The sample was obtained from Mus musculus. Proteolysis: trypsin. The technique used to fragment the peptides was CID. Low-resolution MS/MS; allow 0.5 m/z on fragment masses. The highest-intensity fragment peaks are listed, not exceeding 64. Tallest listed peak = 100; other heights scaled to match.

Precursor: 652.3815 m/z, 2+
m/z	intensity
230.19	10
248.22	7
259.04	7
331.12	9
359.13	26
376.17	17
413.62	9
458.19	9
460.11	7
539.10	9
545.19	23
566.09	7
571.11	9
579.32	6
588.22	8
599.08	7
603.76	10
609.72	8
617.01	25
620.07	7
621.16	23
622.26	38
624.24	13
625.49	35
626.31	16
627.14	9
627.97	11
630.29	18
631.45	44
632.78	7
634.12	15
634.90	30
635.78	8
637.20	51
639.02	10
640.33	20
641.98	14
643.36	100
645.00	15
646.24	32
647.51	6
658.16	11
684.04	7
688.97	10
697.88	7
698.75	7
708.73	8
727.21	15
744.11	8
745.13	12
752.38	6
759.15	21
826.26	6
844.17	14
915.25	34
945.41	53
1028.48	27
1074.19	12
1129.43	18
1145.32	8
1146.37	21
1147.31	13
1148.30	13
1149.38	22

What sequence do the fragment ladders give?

The precursor m/z of 652.3815 at charge 2+ translates to a neutral mass of 1302.748 Da.

The y ions, taken from the C-terminus, build up from water plus a proton (19.018):
y? 460.11: +441.09 = an unassigned stretch
y? 646.24: +186.13 = possibly W, or A + D, or E + G, or S + V
y? 945.41: +299.17 = possibly L/I + W
From the last y ion to the whole peptide (MH+): 358.35 = E with the terminal +229.16

b ions, from the N-terminus, starting at a proton (1.007):
b1 359.13: +358.12 = E with the terminal +229.16
b2 545.19: +186.06 = W
b3 658.16: +112.97 = L/I
b? 915.25: +257.09 = possibly A + W, or C(+57.02) + P, or E + Q, or R + T
b? 1028.48: +113.23 = L/I
b? 1129.43: +100.95 = T
MH+ minus water minus the last b ion: 156.32 = R

Given the precursor mass, the b ion at 915.25 and the y ion at 460.11 break bonds that are 70.60 apart: A

These singly charged ions give only part of the sequence: [TMT6plex]-EWL<186.13>ALTR. L stands for leucine or isoleucine, which have the same mass.

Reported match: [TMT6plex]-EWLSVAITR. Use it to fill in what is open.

186.13: SV, 186.100 by calculation
The whole peptide comes to 1302.750 Da, against 1302.748 measured.

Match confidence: confident
Marked peaks:
ion	m/z
y4	460.11
y6	646.24
y8	945.41
b1	359.13
b2	545.19
b3	658.16
b6	915.25
b7	1028.48
b8	1129.43
y2-NH3	259.04
b3-H2O	640.33
b4-H2O	727.21
b5-H2O	826.26
a1	331.12
a3	630.29
precursor-H2O(2+)	643.36